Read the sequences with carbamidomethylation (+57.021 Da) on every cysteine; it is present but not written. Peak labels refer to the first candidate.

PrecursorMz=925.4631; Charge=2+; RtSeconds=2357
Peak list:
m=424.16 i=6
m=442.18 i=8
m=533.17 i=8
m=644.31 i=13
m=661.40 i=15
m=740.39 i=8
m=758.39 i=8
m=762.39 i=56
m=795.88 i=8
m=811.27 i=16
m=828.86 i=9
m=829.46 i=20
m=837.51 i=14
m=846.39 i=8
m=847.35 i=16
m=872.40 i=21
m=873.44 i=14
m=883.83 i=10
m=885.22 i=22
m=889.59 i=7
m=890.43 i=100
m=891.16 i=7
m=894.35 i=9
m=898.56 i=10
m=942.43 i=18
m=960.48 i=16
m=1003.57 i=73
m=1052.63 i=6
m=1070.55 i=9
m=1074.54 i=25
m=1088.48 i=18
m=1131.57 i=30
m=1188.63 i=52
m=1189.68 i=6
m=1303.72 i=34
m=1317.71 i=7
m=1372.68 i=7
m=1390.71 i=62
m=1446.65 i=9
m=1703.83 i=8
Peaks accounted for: 533.17 -> y(5), 661.40 -> y(6), 762.39 -> y(7), 890.43 -> y(8), 1003.57 -> y(9), 1074.54 -> y(10), 1131.57 -> y(11), 1188.63 -> y(12), 1303.72 -> y(13), 1390.71 -> y(14), 795.88 -> y(16)²⁺, 846.39 -> y(17)²⁺, 847.35 -> b(10), 960.48 -> b(11), 1088.48 -> b(12), 1317.71 -> b(14), 1446.65 -> b(15), 1703.83 -> b(18), 872.40 -> y(8)-H2O, 1372.68 -> y(14)-H2O, 837.51 -> y(17)-H2O²⁺, 442.18 -> b(5)-H2O, 758.39 -> b(9)-H2O, 829.46 -> b(10)-H2O, 942.43 -> b(11)-H2O, 1070.55 -> b(12)-H2O, 644.31 -> b(7)-H2O or y(6)-NH3
Peptide matches:
#1 SATSLSN[+0.9840]GGAIQTQESGIK (prob. 99%)
Mass error: +2.8 ppm
Backbone bonds with an ion: 14 of 18
Residues the ladder does not order: S1-A2, S4-L5, S16-I18

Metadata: The study's record names Mus musculus and Rattus norvegicus. The sample: material: brain membrane fraction; treatment: affinity purification with anti-CAC1E; method: Orbitrap Elite, CID top10. Proteolysis: trypsin. The fragments were produced by CID. Fragment tolerance: 0.5 m/z.